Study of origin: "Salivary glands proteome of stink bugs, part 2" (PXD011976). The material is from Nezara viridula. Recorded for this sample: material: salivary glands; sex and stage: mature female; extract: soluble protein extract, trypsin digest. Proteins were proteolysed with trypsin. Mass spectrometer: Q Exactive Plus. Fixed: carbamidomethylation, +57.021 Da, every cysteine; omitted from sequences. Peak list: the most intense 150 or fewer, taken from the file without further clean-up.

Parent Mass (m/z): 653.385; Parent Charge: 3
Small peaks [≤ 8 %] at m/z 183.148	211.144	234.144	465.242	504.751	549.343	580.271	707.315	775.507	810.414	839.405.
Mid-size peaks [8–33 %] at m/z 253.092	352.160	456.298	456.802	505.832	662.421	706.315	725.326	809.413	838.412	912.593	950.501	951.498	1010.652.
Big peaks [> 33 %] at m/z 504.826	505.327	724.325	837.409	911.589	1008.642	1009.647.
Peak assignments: 234.14 = y2 +SK; 911.59 = y8; 456.30 = y8 2+; 1008.64 = y9 +P; 504.83 = y9 2+; 253.09 = b2 +DH; 352.16 = b3 +V; 465.24 = b4 +L; 580.27 = b5 +D; 724.33 = b7 +SG; 837.41 = b8 +I; 706.32 = b7-H2O; 809.41 = a8; 183.15 = internal LP-CO; 211.14 = internal LP; 662.42 = internal PPLLQL; 456.80 = y8 2+ iso1; 505.33 = y9 2+ iso1; 505.83 = y9 2+ iso2; 707.32 = b7-H2O iso1; 725.33 = b7 iso1; 810.41 = a8 iso1; 838.41 = b8 iso1; 912.59 = y8 iso1; 1009.65 = y9 iso1; 1010.65 = y9 iso2
ID: DHVLDSGILPPLLQLLSK
Confidence: confident
Close rivals: none close
Modified residues: none
Formula: C90H152N22O26
Calculated monoisotopic mass: 1957.1248 Da
Bonds covered: 9 of 17
Protein's organism: Nezara viridula
Observed mass: 1957.133 Da
Order not fixed by the main ion series: D1-H2, S6-G7, P11-L16, S17-K18